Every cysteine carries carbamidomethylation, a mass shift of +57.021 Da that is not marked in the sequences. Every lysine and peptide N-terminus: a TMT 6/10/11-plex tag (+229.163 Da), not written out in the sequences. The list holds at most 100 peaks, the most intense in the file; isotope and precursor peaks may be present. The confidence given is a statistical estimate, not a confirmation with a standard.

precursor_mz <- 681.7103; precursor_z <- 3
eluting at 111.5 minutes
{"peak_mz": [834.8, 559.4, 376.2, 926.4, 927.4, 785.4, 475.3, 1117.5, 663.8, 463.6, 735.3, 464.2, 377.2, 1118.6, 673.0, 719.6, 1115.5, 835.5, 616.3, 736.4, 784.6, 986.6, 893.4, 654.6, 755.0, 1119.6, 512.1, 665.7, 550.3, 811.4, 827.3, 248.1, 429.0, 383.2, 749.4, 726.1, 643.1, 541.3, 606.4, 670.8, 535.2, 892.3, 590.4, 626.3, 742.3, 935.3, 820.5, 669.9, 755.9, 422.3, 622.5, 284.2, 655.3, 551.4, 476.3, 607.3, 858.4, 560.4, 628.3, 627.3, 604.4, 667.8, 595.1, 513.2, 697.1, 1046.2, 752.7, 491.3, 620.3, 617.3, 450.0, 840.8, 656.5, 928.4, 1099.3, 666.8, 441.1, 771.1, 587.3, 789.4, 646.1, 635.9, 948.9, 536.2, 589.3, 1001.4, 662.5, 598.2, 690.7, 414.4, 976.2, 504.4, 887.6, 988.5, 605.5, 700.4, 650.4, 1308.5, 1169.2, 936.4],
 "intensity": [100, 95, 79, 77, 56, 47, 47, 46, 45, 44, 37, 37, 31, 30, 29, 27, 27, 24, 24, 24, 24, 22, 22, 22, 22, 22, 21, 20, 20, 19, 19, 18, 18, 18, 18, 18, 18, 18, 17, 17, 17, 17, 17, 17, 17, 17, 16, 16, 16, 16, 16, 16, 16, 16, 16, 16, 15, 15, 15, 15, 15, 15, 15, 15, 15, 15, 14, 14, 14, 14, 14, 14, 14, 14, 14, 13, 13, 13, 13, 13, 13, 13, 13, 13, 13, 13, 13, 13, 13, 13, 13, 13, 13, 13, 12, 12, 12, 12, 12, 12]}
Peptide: TEGVGPGVPGEVEMVK
Assignment confidence: 0.99
Modifications: only the fixed ones
Precursor error: -1.6 ppm
Matched intensity: 37%
Taxon: Homo sapiens
Precursor neutral mass: 2042.109 Da
Order taken from the database: T1-V4, G5-G7, P9-V12
Matched peaks:
834.8,b(15)++
559.4,y(8)++
376.2,y(1)
926.4,b(8)
927.4,b(8) M+1
785.4,b(14)++
475.3,y(2)
1117.5,y(8)
463.6,b(8)++
735.3,y(4)
1118.6,y(8) M+1
719.6,b(13)++
616.3,b(4)
827.3,b(7)
606.4,y(3)
476.3,y(2) M+1
589.3,y(3)-NH3
598.2,b(4)-H2O
1308.5,b(12)

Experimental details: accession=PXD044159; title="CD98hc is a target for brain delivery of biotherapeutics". Sample origin: Homo sapiens. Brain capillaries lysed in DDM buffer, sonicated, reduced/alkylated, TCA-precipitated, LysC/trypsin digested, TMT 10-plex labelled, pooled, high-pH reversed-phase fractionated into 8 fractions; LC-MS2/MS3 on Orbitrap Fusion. Digest: trypsin. Instrument: Orbitrap Fusion, CID. Fragments were measured at unit resolution, so match them within 0.5 m/z.